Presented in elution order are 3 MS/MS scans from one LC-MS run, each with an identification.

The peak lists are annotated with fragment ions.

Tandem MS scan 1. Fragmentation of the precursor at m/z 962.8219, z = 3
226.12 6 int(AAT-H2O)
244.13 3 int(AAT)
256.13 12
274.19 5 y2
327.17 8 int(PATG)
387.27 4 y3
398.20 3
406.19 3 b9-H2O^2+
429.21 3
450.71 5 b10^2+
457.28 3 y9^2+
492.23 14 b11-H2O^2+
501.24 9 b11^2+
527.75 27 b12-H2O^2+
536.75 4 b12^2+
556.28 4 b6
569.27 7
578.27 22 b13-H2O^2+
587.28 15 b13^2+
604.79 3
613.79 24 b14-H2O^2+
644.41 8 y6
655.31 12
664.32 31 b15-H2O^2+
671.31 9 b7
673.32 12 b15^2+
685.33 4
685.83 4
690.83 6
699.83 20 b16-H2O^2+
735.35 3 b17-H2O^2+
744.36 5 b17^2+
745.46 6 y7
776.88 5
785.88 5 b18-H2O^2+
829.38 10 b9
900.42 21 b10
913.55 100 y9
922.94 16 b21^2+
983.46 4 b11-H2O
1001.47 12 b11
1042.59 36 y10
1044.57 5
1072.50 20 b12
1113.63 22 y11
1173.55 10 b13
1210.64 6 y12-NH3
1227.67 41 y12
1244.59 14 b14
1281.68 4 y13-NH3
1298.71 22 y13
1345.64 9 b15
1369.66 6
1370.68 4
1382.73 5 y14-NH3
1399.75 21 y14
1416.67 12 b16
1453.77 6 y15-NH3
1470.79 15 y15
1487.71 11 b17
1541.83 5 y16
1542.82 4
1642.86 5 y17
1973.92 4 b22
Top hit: RGAAAEDSAATATATAATANAEPATGSLLVR (99%)
Mods: none | Explained intensity: 90% | Backbone bonds with an ion: 20 of 30 | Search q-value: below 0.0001

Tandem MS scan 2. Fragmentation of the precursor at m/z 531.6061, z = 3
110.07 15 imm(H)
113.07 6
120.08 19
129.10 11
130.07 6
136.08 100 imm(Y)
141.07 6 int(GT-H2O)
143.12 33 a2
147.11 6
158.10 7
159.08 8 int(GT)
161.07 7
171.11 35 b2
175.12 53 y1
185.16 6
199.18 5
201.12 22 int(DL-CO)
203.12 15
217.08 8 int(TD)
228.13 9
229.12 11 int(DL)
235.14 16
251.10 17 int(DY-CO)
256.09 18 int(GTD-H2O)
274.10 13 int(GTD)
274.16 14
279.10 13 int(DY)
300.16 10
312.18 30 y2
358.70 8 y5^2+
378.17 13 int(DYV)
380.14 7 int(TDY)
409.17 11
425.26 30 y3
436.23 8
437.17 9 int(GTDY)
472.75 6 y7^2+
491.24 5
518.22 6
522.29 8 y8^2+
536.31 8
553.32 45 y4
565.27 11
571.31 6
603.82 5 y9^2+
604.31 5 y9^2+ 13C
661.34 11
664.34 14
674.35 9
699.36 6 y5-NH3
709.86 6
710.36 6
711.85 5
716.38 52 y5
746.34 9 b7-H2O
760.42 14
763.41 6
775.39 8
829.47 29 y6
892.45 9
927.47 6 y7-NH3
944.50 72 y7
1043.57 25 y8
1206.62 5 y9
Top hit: LGTDYVDLYQIHR (99%)
Mods: none | Explained intensity: 72% | Backbone bonds with an ion: 10 of 12 | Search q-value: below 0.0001

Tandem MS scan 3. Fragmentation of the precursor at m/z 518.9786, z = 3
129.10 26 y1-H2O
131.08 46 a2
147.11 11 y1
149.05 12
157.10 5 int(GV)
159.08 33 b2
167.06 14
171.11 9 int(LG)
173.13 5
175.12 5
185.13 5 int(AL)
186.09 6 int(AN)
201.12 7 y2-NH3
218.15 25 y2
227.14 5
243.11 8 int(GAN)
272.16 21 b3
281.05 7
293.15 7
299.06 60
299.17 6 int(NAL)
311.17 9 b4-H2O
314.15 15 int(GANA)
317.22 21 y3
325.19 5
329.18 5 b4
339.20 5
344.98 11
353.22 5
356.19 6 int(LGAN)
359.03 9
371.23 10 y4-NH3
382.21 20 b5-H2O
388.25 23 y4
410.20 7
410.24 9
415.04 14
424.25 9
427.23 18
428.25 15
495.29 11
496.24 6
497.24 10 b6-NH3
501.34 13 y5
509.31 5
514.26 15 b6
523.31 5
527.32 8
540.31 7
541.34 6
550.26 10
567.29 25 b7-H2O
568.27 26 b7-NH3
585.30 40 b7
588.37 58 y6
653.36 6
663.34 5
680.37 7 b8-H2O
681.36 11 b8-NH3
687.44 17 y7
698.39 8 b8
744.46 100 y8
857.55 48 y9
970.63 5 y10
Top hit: SALGANALLGVSLAVAK (99%)
Mods: none | Explained intensity: 71% | Backbone bonds with an ion: 14 of 16 | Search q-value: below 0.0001

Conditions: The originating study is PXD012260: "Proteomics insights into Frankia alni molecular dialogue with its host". This sample is of Frankia alni ACN14a origin. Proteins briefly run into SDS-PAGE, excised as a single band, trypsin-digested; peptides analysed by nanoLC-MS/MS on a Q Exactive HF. Recorded for this sample: strain: ACN14a. The sample was digested using trypsin.